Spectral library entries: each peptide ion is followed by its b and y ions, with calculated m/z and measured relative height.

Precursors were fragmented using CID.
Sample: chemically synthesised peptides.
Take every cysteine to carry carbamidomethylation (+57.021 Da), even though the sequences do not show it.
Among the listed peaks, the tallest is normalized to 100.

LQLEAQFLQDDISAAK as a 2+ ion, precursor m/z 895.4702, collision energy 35
"289.187","3" y3;
"355.234","8" b3;
"376.219","22" y4;
"424.211","3" y8(2+);
"484.277","11" b4;
"489.303","9" y5;
"554.288","1" y10(2+);
"555.314","13" b5;
"604.330","14" y6;
"653.836","3" y12(2+);
"683.372","24" b6;
"718.357","2" y13(2+);
"719.357","43" y7;
"774.899","35" y14(2+);
"830.441","43" b7;
"838.928","4" y15(2+);
"847.416","67" y8;
"943.525","32" b8;
"960.500","80" y9;
"1071.583","19" b9;
"1107.568","100" y10;
"1186.610","7" b10;
"1235.627","50" y11;
"1301.637","9" b11;
"1306.664","50" y12;
"1414.721","19" b12;
"1435.706","27" y13;
"1501.753","6" b13;
"1548.790","29" y14;
"1572.790","7" b14;
"1643.828","9" b15

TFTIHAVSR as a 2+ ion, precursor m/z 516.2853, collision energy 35
"175.119","2" y1;
"249.123","17" b2;
"262.151","10" y2;
"285.161","27" y5(2+);
"341.703","8" y6(2+);
"350.171","25" b3;
"361.219","19" y3;
"385.713","42" b7(2+);
"392.227","81" y7(2+);
"432.257","50" y4;
"463.255","6" b4;
"465.761","17" y8(2+);
"569.315","100" y5;
"600.314","21" b5;
"671.351","8" b6;
"682.399","33" y6;
"770.420","46" b7;
"783.447","77" y7

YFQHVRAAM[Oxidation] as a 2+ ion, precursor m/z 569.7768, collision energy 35
"166.053","3" y1;
"237.090","3" y2;
"282.152","2" y5(2+);
"308.127","4" y3;
"311.139","16" b2;
"338.166","1" b5(2+);
"350.682","8" y6(2+);
"414.711","14" y7(2+);
"416.217","2" b6(2+);
"439.198","12" b3;
"451.735","19" b7(2+);
"464.229","95" y4;
"487.254","72" b8(2+);
"488.245","37" y8(2+);
"563.297","46" y5;
"576.257","5" b4;
"675.325","52" b5;
"700.356","100" y6;
"828.414","42" y7;
"831.426","11" b6;
"902.463","8" b7;
"973.500","21" b8;
"975.483","1" y8

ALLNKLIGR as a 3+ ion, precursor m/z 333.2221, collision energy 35
"185.128","11" b2;
"232.140","4" y2;
"327.221","1" b6(2+);
"345.224","5" y3;
"350.727","7" y6(2+);
"383.763","2" b7(2+);
"407.269","100" y7(2+);
"463.811","4" y8(2+);
"653.434","1" b6